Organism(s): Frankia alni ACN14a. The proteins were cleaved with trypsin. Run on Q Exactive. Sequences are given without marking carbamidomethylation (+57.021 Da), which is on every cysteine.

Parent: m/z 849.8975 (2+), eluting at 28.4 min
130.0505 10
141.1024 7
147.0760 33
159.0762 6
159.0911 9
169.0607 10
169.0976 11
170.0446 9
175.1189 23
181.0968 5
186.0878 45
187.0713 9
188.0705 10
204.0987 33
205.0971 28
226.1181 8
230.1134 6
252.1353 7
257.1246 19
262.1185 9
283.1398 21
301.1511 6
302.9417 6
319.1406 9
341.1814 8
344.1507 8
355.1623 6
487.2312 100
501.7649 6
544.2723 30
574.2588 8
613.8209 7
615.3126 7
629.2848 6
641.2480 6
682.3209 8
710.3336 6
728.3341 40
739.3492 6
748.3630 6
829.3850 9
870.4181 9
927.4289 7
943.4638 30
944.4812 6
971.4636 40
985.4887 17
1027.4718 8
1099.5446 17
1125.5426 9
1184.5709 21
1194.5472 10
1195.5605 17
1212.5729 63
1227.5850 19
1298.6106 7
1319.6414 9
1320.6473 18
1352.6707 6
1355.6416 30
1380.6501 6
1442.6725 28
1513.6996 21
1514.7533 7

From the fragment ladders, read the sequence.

At charge 2+, a precursor m/z of 849.8975 gives a neutral mass of 1697.780 Da.

From the C-terminus, the y series, with water plus one proton (19.018) as its origin:
y1 205.0971: +186.0793 = W
y2 262.1185: +57.0214 = G
y3 319.1406: +57.0221 = G
y5 487.2312: +168.0906 = possibly A + P
y6 574.2588: +87.0276 = S
y8 728.3341: +154.0753 = possibly G + P
y9 829.3850: +101.0509 = T
y10 985.4887: +156.1037 = R
y11 1099.5446: +114.0559 = N
y12 1227.5850: +128.0404 = Q
y13 1298.6106: +71.0256 = A
y14 1355.6416: +57.0310 = G
y15 1442.6725: +87.0309 = S
y16 1513.6996: +71.0271 = A
What is left from the last y ion to MH+: 185.09 = possibly A + N, or G + Q

Stepping through the b ions from the N-terminus, beginning from a proton (1.007):
b2 186.0878: +185.0805 = possibly A + N, or G + Q
b3 257.1246: +71.0368 = A
b4 344.1507: +87.0261 = S
b ion 870.4181: +526.2674 = an unread stretch
b ion 971.4636: +101.0455 = T
b ion 1125.5426: +154.0790 = possibly G + P
b ion 1212.5729: +87.0303 = S
b ion 1380.6501: +168.0772 = possibly A + P
From: last b ion; to: whole peptide (MH+ - H2O); difference: 300.13 = possibly H + Y, or N + W

Partial sequence: <185.0805>ASGAQNRT<154.0790>S<168.0772>GGW.

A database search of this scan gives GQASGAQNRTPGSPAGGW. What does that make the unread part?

- GQ: calculated 185.080, observed 185.0805
- PG: calculated 154.074, observed 154.0790
- PA: calculated 168.090, observed 168.0772
Its calculated mass is 1697.787 Da, and the precursor gives 1697.780.

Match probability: 99%
Assignments: y5 (487.23) | b13 (1212.57) | b2 (186.09) | b10 (971.46) | y8 (728.33) | a10 (943.46) | y14 (1355.64) | y15 (1442.67) | y1 (205.10) | internal PAGG (283.14) | y16 (1513.70) | a13 (1184.57) | y12 (1227.59) | b3 (257.12) | b13-NH3 (1195.56) | y10 (985.49) | y11 (1099.54) | internal PA (169.10) | b13-H2O (1194.55) | b2-NH3 (169.06) | immonium W (159.09) | b9 (870.42) | y2 (262.12) | b12 (1125.54) | y9 (829.39) | y3 (319.14) | b4 (344.15) | internal PAG (226.12) | y6 (574.26) | b15-NH3^2 (682.32) | internal PA-CO (141.10) | y13 (1298.61) | b17-NH3^2 (739.35) | b15 (1380.65) | a15 (1352.67) | y8-H2O (710.33) | y16-H2O^2 (748.36) | internal AS (159.08)
Likely also present: AASADGADAPAADAPTAAGQ (2+, m/z 849.88): y1 (147.08) | y2 (204.10) | b3 (230.11) | b4 (301.15) | y6 (544.27) | y7 (615.31)